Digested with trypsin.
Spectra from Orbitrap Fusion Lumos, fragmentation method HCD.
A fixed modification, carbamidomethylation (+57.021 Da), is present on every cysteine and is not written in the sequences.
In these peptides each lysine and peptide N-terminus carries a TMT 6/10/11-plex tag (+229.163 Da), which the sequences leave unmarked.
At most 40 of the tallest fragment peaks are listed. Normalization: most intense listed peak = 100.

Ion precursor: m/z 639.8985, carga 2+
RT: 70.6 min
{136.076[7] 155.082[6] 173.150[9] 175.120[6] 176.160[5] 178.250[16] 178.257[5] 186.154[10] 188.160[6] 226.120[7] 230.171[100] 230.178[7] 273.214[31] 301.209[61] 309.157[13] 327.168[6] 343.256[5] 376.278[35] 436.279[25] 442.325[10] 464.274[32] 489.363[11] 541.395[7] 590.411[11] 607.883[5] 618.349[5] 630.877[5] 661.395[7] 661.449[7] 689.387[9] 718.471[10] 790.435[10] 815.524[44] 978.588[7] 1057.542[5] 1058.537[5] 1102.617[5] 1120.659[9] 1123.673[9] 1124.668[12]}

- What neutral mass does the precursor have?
  It comes to 1277.782 Da, via (m/z − 1.00728) × 2.

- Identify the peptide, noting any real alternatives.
  AYPGATIK
ID confidence: secure, 99%

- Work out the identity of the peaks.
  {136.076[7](immonium Y) 155.082[6](PG internal) 173.150[9](?) 175.120[6](?) 176.160[5](?) 178.250[16](?) 178.257[5](?) 186.154[10](?) 188.160[6](?) 226.120[7](PGA internal) 230.171[100](tag ion) 230.178[7](?) 273.214[31](a1) 301.209[61](b1) 309.157[13](?) 327.168[6](PGAT internal) 343.256[5](?) 376.278[35](y1) 436.279[25](a2) 442.325[10](?) 464.274[32](b2) 489.363[11](y2) 541.395[7](?) 590.411[11](y3) 607.883[5](?) 618.349[5](b4) 630.877[5](?) 661.395[7](a5) 661.449[7](y4) 689.387[9](b5) 718.471[10](y5) 790.435[10](b6) 815.524[44](y6) 978.588[7](y7) 1057.542[5](?) 1058.537[5](?) 1102.617[5](?) 1120.659[9](?) 1123.673[9](?) 1124.668[12](?)}

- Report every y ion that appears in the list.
  y1, y2, y3, y4, y5, y6 and y7.

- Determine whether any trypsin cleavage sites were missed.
  Missed cleavages: none.

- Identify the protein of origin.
  NADH:flavin oxidoreductase/NADH oxidase (Dhaf_1659, B8FPP1), residues 670 to 677.

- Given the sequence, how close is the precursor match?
  theoretical_mz=639.8947; error=+5.9 ppm.